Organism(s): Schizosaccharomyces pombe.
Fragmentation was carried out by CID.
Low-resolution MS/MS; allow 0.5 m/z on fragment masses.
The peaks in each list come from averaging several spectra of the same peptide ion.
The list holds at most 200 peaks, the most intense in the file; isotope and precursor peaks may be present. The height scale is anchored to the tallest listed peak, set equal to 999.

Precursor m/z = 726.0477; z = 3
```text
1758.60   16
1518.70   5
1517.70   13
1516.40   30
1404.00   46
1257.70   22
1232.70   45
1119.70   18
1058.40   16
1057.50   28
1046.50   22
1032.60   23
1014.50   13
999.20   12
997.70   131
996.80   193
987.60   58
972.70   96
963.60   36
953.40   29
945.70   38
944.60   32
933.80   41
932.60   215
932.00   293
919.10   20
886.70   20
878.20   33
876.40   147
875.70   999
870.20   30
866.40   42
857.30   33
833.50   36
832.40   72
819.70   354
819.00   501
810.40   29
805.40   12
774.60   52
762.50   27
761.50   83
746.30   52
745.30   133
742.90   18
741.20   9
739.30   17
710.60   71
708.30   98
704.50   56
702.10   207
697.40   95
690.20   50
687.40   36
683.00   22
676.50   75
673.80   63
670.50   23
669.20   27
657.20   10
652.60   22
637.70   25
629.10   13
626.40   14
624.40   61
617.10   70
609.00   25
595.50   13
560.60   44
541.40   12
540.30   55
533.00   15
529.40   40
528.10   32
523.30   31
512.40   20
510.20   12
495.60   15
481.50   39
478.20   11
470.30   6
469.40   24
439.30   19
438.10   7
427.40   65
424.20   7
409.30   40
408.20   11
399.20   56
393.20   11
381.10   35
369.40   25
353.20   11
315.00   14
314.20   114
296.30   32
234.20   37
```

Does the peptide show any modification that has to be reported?
No, none.

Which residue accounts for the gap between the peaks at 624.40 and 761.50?
The difference is 137.10, which corresponds to histidine (H), residue mass 137.06.

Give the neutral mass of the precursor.
Take the m/z, subtract 1.00728, multiply what remains by 3, and you get 2175.121 Da.

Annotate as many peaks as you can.
- y2, 234.20
- y6, 624.40
- y7, 761.50
- y8, 832.40
- y9, 945.70
- y10, 1032.60
- y11, 1119.70
- y11(2+), 560.60
- y12, 1232.70
- y14(2+), 702.10
- y15(2+), 745.30
- y16(2+), 819.00
- y17(2+), 875.70
- y18(2+), 932.00
- y19(2+), 996.80
- y20(3+), 697.40
- b3, 314.20
- b4, 427.40
- b5, 540.30
- b6, 687.40
- b7, 774.60
- b9, 944.60
- b10, 1057.50
- b10(2+), 529.40
- b14(2+), 708.30
- b3-H2O, 296.30
- b4-H2O, 409.30
- b5+i, 541.40
- y7+i, 762.50
- y8+i, 833.50
- b10+i, 1058.40

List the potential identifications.
SPEIIFSGILSSLAHGFADSK
Est. probability: 0.99
Other contenders: none in contention

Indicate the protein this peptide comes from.
eIF-2-alpha kinase activator gcn1 (gcn1, Q10105), residues 289 to 309.